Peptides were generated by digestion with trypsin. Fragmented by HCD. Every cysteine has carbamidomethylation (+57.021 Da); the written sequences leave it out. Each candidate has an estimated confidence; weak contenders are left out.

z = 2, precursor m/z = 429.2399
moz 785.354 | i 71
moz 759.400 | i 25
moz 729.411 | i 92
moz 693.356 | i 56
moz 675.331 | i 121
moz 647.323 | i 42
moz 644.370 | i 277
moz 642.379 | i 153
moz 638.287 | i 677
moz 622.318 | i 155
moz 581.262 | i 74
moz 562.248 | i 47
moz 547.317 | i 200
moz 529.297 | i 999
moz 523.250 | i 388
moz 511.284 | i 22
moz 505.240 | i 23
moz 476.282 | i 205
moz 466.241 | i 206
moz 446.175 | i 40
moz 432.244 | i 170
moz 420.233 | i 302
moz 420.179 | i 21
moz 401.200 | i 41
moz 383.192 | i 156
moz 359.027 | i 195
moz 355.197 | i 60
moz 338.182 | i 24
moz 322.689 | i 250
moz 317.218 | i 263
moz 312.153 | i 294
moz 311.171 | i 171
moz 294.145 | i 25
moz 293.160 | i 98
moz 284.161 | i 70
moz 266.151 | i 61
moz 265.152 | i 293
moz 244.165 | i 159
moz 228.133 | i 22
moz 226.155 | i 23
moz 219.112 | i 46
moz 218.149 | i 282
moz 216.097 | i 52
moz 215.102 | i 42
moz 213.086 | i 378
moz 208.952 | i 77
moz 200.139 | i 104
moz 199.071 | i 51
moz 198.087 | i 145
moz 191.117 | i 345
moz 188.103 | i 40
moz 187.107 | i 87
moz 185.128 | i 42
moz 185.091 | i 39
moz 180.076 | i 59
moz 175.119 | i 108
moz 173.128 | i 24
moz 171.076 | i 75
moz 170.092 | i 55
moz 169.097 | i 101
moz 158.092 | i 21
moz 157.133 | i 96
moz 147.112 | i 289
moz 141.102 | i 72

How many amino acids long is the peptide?
The peptide has 8 residues.

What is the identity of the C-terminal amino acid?
Residue: lysine (K).

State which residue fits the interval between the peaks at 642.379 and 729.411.
A difference of 87.032 is observed; it matches serine (S), residue mass 87.032.

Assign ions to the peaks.
ion	m/z
y1	147.112
internal PD-CO	185.091
internal DV-CO	187.107
a2	188.103
b2-H2O	198.087
b2-NH3	199.071
y2-H2O	200.139
internal PD	213.086
internal DV	215.102
b2	216.097
y2	218.149
y5^2	265.152
b3-H2O	311.171
b3-NH3	312.153
y3	317.218
internal PDVA	383.192
precursor-H2O^2	420.233
y4	432.244
y5-H2O	511.284
b5-H2O	523.250
y5	529.297
b6-H2O	622.318
y6	642.379
b7-H2O	693.356
y7	729.411

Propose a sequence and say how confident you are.
QSLPDVAK
Confidence: almost certain, 99%
Alternative assignments: -

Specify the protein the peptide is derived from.
GTP cyclohydrolase FolE2 (folE2, Q6MKE9, Bdellovibrio bacteriovorus), residues 4 to 11.

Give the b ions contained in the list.
b2.